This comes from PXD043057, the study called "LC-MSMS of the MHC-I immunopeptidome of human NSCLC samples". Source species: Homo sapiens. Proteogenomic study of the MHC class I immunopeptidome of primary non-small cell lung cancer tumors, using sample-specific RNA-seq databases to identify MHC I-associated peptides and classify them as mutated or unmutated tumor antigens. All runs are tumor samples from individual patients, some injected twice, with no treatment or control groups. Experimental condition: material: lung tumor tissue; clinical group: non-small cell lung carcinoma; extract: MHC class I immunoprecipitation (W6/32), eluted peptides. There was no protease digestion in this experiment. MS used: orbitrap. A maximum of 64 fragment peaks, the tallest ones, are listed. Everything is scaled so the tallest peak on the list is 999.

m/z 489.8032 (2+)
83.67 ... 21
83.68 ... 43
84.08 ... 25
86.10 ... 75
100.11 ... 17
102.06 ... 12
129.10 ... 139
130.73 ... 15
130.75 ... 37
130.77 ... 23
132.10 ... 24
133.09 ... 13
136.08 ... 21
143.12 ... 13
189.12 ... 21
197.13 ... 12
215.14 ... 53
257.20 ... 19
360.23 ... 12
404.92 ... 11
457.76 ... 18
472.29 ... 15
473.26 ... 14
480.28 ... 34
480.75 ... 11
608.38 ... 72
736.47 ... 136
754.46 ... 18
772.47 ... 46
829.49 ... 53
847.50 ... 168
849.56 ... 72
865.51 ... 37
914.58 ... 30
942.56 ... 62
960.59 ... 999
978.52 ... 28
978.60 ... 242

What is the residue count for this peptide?
Peptide length = 8 residues.

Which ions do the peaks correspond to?
84.08 Imm-K-NH3
86.10 Imm-L/I
102.06 a(1)
132.10 y(1)
136.08 Imm-Y
189.12 y(2)
215.14 a(2)
360.23 y(6)-NH3++
480.28 y(4)
608.38 y(5)
736.47 y(6)
772.47 b(6)-H2O
829.49 b(7)-H2O
847.50 b(7)
849.56 y(7)
978.60 prec

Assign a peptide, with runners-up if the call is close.
ELKKKYGI (99%)

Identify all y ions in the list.
y1, y2, y4, y5, y6 and y7.

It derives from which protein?
Acyl-CoA-binding protein (DBI, P07108), residues 80 to 87.

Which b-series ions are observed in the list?
b7.

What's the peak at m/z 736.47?
m/z 736.47 is labelled y(6), which refers to the last 6 residues (KKKYGI), charge 1+.